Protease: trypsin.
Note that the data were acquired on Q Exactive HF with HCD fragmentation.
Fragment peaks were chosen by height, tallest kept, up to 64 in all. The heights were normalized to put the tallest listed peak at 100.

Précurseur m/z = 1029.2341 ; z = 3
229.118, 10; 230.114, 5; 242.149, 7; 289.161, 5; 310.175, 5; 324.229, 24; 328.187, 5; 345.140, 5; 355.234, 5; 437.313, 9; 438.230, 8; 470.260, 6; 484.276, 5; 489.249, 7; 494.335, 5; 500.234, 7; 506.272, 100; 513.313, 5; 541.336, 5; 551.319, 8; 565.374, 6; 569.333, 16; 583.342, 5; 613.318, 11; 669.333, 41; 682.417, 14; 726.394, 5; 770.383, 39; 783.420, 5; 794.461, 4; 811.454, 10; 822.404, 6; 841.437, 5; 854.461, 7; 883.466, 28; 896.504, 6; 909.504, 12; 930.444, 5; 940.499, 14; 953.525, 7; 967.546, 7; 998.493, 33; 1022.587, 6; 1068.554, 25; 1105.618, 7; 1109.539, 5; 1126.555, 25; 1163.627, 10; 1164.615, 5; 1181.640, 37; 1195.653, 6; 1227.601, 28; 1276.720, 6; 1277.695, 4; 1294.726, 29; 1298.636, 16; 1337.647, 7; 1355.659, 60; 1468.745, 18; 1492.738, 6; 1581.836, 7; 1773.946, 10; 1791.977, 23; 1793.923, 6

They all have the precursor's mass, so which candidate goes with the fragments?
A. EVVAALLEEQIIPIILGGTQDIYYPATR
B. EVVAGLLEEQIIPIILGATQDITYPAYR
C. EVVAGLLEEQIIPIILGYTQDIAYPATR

B, i.e. EVVAGLLEEQIIPIILGATQDITYPAYR. Matched b and y ions stand at 10 for A, 21 for B and 14 for C.

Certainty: 99%
Marked peaks:
b2	229.118
internal TQ	230.114
internal QI	242.149
b3-H2O	310.175
internal IIP	324.229
b3	328.187
internal TQD	345.140
internal QII	355.234
internal IIPI	437.313
internal EQII	484.276
y4-NH3	489.249
internal PIILG	494.335
internal LEEQ	500.234
y4	506.272
a6	541.336
b6-H2O	551.319
internal PIILGA	565.374
b6	569.333
y5	669.333
b7	682.417
y6	770.383
b8	811.454
y7	883.466
b9	940.499
y8	998.493
b10	1068.554
y9	1126.555
b11-H2O	1163.627
b11-NH3	1164.615
b11	1181.640
y10	1227.601
b12-H2O	1276.720
b12-NH3	1277.695
b12	1294.726
y11	1298.636
y12-H2O	1337.647
y12	1355.659
y13	1468.745
y14	1581.836
y16-H2O	1773.946
y16	1791.977